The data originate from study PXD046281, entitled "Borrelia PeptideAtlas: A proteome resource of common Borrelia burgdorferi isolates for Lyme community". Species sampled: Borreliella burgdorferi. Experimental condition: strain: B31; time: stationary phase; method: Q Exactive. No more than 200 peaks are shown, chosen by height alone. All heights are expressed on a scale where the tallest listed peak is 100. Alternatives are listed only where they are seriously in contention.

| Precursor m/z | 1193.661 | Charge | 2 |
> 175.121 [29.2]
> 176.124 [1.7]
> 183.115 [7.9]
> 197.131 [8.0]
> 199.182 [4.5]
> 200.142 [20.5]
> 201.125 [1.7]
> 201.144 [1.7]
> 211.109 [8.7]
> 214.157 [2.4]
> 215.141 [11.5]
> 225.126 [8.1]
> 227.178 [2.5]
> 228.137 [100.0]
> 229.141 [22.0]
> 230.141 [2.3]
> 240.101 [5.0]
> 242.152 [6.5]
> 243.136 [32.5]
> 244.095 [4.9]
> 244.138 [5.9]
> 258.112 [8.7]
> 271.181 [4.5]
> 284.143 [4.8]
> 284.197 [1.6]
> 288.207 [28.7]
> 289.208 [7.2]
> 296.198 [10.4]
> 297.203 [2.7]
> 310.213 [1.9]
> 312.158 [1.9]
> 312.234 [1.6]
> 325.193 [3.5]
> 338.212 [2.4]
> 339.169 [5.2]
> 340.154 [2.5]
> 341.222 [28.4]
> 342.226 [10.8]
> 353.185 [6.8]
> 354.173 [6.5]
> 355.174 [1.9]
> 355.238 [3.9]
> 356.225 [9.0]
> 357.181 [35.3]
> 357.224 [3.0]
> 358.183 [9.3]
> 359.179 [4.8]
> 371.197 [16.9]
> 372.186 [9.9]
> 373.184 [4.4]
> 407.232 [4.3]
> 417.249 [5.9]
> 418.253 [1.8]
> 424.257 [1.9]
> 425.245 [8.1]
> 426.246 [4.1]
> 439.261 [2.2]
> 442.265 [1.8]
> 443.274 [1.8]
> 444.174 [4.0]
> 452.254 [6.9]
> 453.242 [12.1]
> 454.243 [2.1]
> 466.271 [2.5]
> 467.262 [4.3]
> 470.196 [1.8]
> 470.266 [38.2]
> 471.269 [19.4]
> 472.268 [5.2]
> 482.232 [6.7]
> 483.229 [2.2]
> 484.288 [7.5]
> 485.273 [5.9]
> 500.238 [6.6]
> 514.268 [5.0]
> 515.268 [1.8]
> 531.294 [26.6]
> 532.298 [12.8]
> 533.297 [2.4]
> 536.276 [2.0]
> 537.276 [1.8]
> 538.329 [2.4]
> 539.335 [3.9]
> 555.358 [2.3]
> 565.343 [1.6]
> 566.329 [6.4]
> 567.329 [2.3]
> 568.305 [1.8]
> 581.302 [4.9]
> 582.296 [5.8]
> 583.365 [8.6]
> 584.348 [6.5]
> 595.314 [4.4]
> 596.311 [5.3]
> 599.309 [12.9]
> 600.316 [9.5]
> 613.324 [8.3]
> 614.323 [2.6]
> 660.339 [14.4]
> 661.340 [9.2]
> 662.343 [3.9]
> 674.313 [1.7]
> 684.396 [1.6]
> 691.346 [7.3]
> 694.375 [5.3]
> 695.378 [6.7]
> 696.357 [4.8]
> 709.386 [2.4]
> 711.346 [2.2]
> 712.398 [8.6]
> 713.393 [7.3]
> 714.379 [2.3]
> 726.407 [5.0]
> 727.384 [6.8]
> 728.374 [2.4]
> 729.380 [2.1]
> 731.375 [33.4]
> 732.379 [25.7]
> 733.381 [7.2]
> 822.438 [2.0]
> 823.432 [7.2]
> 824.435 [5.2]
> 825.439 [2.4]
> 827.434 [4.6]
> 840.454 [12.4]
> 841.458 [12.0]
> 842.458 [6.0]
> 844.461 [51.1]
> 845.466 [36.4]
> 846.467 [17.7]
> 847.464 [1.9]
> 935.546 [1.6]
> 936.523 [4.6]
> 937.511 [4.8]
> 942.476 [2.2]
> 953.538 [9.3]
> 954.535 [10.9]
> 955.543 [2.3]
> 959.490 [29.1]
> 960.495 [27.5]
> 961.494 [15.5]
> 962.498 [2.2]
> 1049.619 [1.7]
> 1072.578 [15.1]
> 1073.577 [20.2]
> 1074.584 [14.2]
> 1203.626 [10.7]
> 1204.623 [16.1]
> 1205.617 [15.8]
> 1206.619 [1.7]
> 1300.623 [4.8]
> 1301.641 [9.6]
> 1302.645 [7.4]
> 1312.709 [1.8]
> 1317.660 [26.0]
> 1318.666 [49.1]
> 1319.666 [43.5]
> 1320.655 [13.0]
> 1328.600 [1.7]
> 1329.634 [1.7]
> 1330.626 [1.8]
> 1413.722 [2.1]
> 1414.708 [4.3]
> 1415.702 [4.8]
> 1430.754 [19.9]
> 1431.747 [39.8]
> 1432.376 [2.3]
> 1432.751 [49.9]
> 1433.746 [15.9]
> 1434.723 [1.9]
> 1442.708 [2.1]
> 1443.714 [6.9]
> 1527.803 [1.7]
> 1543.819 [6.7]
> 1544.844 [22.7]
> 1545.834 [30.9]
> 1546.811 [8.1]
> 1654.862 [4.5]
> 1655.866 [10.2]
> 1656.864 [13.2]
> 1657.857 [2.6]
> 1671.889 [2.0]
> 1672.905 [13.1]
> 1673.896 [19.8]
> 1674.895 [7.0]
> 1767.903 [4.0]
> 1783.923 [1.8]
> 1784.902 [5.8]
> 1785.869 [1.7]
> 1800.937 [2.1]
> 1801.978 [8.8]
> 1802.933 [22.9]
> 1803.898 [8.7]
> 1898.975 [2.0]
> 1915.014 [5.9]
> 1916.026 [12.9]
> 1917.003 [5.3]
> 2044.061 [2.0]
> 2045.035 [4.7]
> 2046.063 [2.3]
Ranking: unknown